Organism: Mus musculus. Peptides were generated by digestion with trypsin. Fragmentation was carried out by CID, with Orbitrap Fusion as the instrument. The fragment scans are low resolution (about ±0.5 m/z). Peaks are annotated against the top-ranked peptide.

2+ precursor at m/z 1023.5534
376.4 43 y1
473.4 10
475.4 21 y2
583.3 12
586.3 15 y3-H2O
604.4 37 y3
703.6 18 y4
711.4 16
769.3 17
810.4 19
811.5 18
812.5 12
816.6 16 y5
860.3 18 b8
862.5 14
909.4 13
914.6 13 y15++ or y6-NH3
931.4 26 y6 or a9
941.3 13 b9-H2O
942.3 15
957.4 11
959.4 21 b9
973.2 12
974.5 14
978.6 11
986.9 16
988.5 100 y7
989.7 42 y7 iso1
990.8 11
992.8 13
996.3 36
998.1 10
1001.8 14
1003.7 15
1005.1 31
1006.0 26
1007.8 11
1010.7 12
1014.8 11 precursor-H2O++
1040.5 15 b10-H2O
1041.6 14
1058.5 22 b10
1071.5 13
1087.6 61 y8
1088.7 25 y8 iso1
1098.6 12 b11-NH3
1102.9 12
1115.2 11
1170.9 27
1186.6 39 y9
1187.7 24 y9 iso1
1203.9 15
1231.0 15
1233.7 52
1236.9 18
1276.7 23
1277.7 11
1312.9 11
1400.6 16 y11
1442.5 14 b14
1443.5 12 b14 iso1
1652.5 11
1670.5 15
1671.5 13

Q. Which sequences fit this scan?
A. {"MSINAEDVVVGDLVEVK(+229.16)": "near certain"}

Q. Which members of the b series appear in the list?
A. b8, b9, b10 and b14.